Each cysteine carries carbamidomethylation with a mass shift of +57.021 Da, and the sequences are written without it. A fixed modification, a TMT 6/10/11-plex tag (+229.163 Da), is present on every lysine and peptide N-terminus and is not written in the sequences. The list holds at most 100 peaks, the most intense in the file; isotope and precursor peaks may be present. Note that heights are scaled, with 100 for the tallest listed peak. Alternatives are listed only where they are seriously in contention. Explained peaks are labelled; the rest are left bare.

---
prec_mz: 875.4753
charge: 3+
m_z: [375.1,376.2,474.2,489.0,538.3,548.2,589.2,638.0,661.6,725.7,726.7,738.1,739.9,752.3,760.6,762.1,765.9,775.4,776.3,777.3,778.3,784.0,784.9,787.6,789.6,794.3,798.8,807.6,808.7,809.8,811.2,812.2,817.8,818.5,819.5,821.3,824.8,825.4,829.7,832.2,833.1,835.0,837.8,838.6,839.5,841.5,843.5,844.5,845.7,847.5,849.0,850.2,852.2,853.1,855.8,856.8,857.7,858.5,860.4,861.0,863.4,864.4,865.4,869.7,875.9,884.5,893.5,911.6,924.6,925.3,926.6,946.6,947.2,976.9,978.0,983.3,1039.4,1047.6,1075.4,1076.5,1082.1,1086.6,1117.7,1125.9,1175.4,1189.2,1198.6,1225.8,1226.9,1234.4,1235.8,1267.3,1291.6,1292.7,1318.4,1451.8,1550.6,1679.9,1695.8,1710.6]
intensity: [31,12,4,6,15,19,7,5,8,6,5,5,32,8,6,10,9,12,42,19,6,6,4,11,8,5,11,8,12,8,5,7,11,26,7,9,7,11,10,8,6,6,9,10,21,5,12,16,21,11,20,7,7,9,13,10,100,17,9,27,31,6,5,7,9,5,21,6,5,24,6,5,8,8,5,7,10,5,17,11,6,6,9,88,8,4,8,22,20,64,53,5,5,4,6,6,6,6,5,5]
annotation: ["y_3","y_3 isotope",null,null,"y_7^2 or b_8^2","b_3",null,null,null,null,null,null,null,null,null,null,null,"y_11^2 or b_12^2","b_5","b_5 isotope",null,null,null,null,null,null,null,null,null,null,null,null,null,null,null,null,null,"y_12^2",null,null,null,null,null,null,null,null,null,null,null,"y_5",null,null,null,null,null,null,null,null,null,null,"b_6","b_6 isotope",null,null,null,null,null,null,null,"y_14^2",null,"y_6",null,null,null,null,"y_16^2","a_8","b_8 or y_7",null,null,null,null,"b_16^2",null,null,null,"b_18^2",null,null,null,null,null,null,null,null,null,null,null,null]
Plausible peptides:
1. GFNIDSLVVCNTEVKDLSR (confidence 99%)
Chemical formula: C108[13C]8H192N28[15N]2O36S
Calculated mass: 2623.4045 Da
Precursor error: -0.2 ppm
Measured neutral mass: 2623.404 Da

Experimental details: Sample from Saccharomyces cerevisiae. Reduction (TCEP), alkylation (iodoacetamide), chloroform-methanol cleanup, trypsin digestion, Sep-Pak desalting, TMT 2-plex labelling, basic-pH C18 fractionation into super-fractions, nano-LC C18 on Orbitrap Fusion/Lumos with CID MS2 ion trap and SPS-HCD MS3 (multinotch). Fragment m/z values are accurate only to about 0.5.